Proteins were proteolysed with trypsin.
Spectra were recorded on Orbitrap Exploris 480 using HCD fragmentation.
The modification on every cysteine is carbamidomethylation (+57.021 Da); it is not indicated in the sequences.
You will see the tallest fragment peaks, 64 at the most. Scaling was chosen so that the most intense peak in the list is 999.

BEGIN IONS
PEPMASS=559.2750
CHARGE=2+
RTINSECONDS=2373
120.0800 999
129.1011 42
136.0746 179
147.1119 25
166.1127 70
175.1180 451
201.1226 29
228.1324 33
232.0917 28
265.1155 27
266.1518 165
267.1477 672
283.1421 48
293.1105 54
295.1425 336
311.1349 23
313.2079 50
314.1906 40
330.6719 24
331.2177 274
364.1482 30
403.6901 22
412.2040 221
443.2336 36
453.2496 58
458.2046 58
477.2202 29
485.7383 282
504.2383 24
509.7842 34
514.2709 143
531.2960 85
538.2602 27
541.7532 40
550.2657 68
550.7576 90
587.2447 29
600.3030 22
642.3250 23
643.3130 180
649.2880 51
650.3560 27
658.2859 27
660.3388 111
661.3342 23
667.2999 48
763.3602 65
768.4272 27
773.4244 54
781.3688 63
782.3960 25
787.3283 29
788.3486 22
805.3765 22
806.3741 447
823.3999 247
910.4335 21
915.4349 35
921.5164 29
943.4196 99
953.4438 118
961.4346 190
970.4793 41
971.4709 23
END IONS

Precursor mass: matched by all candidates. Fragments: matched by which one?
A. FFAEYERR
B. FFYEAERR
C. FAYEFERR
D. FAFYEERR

The answer is B.

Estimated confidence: 0.99
Matched peaks:
175.1180: y1
331.2177: y2
531.2960: y4
266.1518: y4++
660.3388: y5
330.6719: y5++
823.3999: y6
412.2040: y6++
485.7383: y7++
295.1425: b2
458.2046: b3
587.2447: b4
658.2859: b5
787.3283: b6
943.4196: b7
313.2079: y2-H2O
314.1906: y2-NH3
443.2336: y3-NH3
514.2709: y4-NH3
642.3250: y5-H2O
643.3130: y5-NH3
806.3741: y6-NH3
403.6901: y6-NH3++
953.4438: y7-NH3
477.2202: y7-NH3++
267.1477: a2
915.4349: a7
550.2657: parent-H2O++
550.7576: parent-NH3++
265.1155: YE-CO internal
283.1421: FY-CO internal
293.1105: YE internal
311.1349: FY internal
364.1482: YEA internal
120.0800: F immonium
136.0746: Y immonium